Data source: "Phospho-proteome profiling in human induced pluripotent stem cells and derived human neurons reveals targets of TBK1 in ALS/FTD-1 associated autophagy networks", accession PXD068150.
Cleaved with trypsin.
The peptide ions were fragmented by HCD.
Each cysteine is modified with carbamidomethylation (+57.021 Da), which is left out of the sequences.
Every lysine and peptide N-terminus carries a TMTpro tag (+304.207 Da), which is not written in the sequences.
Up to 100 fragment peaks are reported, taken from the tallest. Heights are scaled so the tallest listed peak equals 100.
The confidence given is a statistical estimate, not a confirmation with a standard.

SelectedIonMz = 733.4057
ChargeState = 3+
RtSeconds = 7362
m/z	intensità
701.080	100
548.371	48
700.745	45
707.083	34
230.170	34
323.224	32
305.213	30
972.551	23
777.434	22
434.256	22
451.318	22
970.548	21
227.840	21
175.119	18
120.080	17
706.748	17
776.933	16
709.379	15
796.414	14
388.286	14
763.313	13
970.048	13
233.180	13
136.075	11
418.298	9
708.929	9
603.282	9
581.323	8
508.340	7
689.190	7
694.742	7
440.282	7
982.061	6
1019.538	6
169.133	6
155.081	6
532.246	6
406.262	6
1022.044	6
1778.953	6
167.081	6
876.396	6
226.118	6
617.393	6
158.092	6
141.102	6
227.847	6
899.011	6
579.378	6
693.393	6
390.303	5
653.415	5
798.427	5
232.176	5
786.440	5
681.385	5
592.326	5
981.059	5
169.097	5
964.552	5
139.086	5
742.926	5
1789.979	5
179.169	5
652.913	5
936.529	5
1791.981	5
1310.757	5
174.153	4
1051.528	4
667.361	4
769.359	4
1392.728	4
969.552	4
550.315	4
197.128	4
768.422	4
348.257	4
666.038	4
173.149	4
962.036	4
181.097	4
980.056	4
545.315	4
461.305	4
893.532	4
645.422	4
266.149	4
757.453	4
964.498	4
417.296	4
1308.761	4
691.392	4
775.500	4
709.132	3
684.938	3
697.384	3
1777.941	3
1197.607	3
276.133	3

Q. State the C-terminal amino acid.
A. Lysine, written K.

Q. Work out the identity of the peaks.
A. 120.080 -> Imm-F, 305.213 -> whole tag, 406.262 -> a1, 434.256 -> b1, 451.318 -> y1, 548.371 -> y2, 581.323 -> b2, 617.393 -> y3-98, 652.913 -> y7-98(2+), 653.415 -> y7-98(2+) iso1, 681.385 -> a3, 700.745 -> p-98(3+), 701.080 -> p-98(3+) iso1, 709.379 -> b3, 768.422 -> a4, 776.933 -> b9-98(2+), 777.434 -> b9-98(2+) iso1, 796.414 -> b4, 964.498 -> b6, 1051.528 -> b7

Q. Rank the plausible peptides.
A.
1) EFQSPASKS(ph)PK: near certain